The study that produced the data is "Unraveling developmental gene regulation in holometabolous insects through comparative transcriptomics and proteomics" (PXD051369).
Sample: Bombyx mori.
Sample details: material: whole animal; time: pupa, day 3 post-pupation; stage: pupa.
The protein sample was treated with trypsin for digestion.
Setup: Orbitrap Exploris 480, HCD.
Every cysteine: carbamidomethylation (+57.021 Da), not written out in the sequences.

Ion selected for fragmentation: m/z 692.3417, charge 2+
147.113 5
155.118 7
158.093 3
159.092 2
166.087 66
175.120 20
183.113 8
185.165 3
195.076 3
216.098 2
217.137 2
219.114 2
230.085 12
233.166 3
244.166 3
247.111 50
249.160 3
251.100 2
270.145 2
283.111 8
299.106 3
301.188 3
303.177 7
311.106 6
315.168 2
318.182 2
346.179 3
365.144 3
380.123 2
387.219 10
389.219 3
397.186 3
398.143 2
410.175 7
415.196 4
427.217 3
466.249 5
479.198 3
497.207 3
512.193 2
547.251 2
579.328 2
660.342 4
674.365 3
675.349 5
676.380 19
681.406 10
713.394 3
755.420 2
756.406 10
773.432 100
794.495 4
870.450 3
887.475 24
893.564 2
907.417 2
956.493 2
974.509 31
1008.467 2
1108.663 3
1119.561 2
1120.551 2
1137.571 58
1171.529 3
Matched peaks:
175.120 → y1 +R
303.177 → y3 +GA
579.328 → y5 +LY
676.380 → y6 +P
773.432 → y7 +P
387.219 → y7++
887.475 → y8 +N
974.509 → y9 +S
1137.571 → y10 +Y
247.111 → b2 +VM[Oxidation]
410.175 → b3 +Y
497.207 → b4 +S
158.093 → y1-NH3
756.406 → y7-NH3
870.450 → y8-NH3
956.493 → y9-H2O
1119.561 → y10-H2O
1120.551 → y10-NH3
183.113 → b2-CH4SO
346.179 → b3-CH4SO
479.198 → b4-H2O
547.251 → b5-CH4SO
219.114 → a2
660.342 → precursor-CH4SO++
283.111 → int(M[Oxidation]Y-CO)
311.106 → int(M[Oxidation]Y)
365.144 → int(YSN)
Top candidate: VM[Oxidation]YSNPPLYGAR 99%
Mods: oxidation on M2
Monoisotopic mass: 1382.6653 Da
Error: +2.6 ppm
Intensity explained: 68%
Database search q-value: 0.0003
Species: Bombyx mori
Measured neutral mass: 1382.669 Da
Residues whose order the peaks leave open: V1-M2, L8-Y9, G10-A11